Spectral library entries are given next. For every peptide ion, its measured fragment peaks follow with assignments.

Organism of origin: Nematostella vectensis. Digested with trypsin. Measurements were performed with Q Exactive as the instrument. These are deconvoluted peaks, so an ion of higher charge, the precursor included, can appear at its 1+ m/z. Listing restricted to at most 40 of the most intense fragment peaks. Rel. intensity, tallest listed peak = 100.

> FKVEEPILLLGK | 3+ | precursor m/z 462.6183
102.06 <10.8%> immonium E
116.02 <11.2%>
120.08 <58.7%> immonium F
129.10 <46.1%> y1-H2O
130.07 <18.2%>
130.09 <7.9%> y1-NH3
133.04 <37.1%>
147.11 <16.7%> y1
155.08 <4.4%>
159.09 <47.8%>
162.02 <30.9%>
170.06 <8.0%>
179.05 <100.0%>
183.15 <12.3%> internal PI-CO
186.12 <10.0%> y2-H2O
187.09 <10.4%>
199.18 <15.4%> internal IL-CO
204.13 <40.0%> y2
211.14 <8.1%> internal PI
227.18 <15.9%> internal IL
229.12 <4.8%> internal VE
233.16 <4.0%>
276.17 <4.1%> b2
302.15 <8.1%>
317.22 <44.4%> y3
348.10 <10.2%>
412.17 <8.9%>
430.30 <24.8%> y4
486.27 <7.5%> b4-H2O
514.25 <4.8%>
531.24 <10.3%>
543.39 <53.6%> y5
559.23 <18.3%>
633.33 <13.1%> b5
712.36 <12.6%> b6-H2O
717.31 <10.9%>
730.38 <43.2%> b6
745.31 <12.9%>
753.52 <14.2%> y7
843.45 <7.8%>
Estimated confidence: 99%

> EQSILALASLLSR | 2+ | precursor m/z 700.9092
102.06 <8.5%> a1
110.07 <19.5%>
120.08 <15.5%>
129.07 <19.2%>
129.10 <11.6%>
130.07 <5.4%>
136.08 <38.8%>
147.08 <9.3%>
159.09 <16.7%>
173.13 <30.3%> internal SI-CO
175.12 <10.8%> y1
179.08 <16.8%>
201.12 <11.0%> internal SI
240.10 <36.0%> b2-H2O
241.08 <6.2%> b2-NH3
258.11 <18.2%> b2
262.15 <9.6%> y2
288.20 <5.8%>
309.12 <18.8%>
327.13 <46.6%> b3-H2O
345.14 <12.2%> b3
367.23 <5.4%>
375.24 <5.2%> y3
394.21 <23.7%>
412.22 <17.0%>
422.20 <23.7%>
440.21 <35.7%> b4-H2O
488.32 <7.4%> y4
553.30 <15.9%> b5-H2O
575.35 <28.6%> y5
624.33 <9.0%> b6-H2O
646.39 <53.5%> y6
661.36 <5.3%>
759.47 <57.4%> y7
830.51 <100.0%> y8
942.46 <6.0%>
943.59 <97.6%> y9
1056.68 <16.0%> y10
1143.71 <51.1%> y11
2084.11 <7.7%>
Estimated confidence: 99%